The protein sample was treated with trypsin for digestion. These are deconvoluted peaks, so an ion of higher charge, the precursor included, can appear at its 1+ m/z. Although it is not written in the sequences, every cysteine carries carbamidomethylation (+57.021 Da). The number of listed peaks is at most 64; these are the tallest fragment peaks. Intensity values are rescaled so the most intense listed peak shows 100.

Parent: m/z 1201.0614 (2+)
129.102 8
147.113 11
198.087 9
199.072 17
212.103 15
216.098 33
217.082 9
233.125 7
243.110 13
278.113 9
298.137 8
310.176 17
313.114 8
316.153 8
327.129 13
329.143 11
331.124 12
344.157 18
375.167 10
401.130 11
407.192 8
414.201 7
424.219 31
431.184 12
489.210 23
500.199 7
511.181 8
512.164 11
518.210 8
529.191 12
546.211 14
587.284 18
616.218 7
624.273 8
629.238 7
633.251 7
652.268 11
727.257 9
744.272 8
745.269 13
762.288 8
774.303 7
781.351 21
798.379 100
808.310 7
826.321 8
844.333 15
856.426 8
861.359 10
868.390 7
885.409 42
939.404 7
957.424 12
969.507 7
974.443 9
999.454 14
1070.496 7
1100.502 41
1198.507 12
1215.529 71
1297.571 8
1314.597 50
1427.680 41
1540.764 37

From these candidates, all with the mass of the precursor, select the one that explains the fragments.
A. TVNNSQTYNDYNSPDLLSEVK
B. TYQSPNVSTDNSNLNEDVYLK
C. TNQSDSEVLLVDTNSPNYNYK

(C)
The matched b and y ions number 1 for A, 1 for B and 20 for C.

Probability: 99%
Interpreted peaks:
| m/z | ion |
|---|---|
| 147.113 | y1 |
| 310.176 | y2 |
| 424.219 | y3 |
| 587.284 | y4 |
| 798.379 | y6 |
| 885.409 | y7 |
| 999.454 | y8 |
| 1100.502 | y9 |
| 1215.529 | y10 |
| 1314.597 | y11 |
| 1427.680 | y12 |
| 1540.764 | y13 |
| 216.098 | b2 |
| 344.157 | b3 |
| 431.184 | b4 |
| 546.211 | b5 |
| 633.251 | b6 |
| 762.288 | b7 |
| 861.359 | b8 |
| 974.443 | b9 |
| 129.102 | y1-H2O |
| 407.192 | y3-NH3 |
| 781.351 | y6-NH3 |
| 868.390 | y7-NH3 |
| 1198.507 | y10-NH3 |
| 1297.571 | y11-NH3 |
| 198.087 | b2-H2O |
| 199.072 | b2-NH3 |
| 327.129 | b3-NH3 |
| 529.191 | b5-NH3 |
| 616.218 | b6-NH3 |
| 745.269 | b7-NH3 |
| 844.333 | b8-NH3 |
| 957.424 | b9-NH3 |
| 1070.496 | b10-NH3 |
| 212.103 | int. PN |
| 217.082 | int. SE |
| 243.110 | int. NQ |
| 278.113 | int. NY |
| 313.114 | int. QSD-H2O |
| 316.153 | int. SEV |
| 331.124 | int. QSD |
| 375.167 | int. PNY |
| 489.210 | int. PNYN |
| 652.268 | int. PNYNY |